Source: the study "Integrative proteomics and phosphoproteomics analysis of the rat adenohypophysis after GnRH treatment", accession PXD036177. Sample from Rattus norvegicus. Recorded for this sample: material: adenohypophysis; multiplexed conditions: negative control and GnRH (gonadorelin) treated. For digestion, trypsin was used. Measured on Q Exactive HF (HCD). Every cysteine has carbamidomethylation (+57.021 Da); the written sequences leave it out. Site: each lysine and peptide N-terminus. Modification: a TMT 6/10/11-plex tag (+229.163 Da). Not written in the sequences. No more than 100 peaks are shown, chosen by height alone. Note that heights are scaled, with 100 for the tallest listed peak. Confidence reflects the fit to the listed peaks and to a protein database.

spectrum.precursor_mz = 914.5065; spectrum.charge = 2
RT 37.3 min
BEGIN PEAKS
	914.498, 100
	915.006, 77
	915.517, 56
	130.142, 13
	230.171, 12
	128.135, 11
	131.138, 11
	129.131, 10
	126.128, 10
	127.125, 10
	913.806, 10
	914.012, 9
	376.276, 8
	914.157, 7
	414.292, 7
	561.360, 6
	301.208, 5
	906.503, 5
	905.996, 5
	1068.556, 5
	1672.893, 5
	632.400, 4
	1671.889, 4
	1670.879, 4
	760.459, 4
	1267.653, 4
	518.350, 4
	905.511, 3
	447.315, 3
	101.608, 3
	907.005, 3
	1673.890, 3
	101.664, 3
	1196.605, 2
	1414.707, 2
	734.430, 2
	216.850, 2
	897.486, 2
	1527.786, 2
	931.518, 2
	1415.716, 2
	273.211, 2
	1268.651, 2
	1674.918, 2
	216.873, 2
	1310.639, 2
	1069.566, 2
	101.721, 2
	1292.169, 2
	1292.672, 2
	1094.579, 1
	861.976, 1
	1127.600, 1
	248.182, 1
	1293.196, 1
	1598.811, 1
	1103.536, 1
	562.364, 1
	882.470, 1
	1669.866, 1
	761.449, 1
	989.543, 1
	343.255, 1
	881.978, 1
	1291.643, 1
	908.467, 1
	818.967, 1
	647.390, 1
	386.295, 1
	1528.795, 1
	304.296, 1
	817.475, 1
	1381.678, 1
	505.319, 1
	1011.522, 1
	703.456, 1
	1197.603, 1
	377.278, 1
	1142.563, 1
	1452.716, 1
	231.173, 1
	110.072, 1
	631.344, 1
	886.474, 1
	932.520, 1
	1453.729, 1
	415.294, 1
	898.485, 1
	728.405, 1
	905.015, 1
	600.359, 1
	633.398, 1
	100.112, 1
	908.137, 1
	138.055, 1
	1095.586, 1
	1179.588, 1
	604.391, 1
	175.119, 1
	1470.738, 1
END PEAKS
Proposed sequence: ALFAQGNYSEAAK
Confidence: very high
Mods: only the fixed ones
Formula: C77[13C]8H132N18[15N]2O24
Error: +2.8 ppm
Share of listed intensity explained: 71%
Backbone bonds with an ion: 12 of 12
Source protein: Clathrin heavy chain 1 (Cltc, P11442)
Organism: Rattus norvegicus
Measured neutral mass: 1826.998 Da
Peptide ends: one end was not made by the enzyme
Peak annotations: p^2+ at 914.498, p^2+ iso1 at 915.006, reporter ion at 130.142, tag ion at 230.171, reporter ion at 128.135, reporter ion at 131.138, reporter ion at 129.131, reporter ion at 126.128, reporter ion at 127.125, y1 at 376.276, b2 at 414.292, b3 at 561.360, b1 at 301.208, p-17^2+ iso1 at 906.503, p-17^2+ at 905.996, y8 at 1068.556, b4 at 632.400, b5 at 760.459, y10 at 1267.653, y3 at 518.350, p-18^2+ at 905.511, y2 at 447.315, p-17^2+ iso2 at 907.005, y9 at 1196.605, y11 at 1414.707, y5 at 734.430, y6 at 897.486, y12 at 1527.786, b7 at 931.518, y11 iso1 at 1415.716, a1 at 273.211, y10 iso1 at 1268.651, b10 at 1310.639, y8 iso1 at 1069.566, b8 at 1094.579, b3 iso1 at 562.364, y4 at 647.390, a2 at 386.295, y12 iso1 at 1528.795, b6 at 817.475, b11 at 1381.678, y7 at 1011.522, y9 iso1 at 1197.603, y1 iso1 at 377.278, b12 at 1452.716, tag ion iso1 at 231.173, b7 iso1 at 932.520, b12 iso1 at 1453.729, b2 iso1 at 415.294, y6 iso1 at 898.485, b4 iso1 at 633.398, b8 iso1 at 1095.586, y9-17 at 1179.588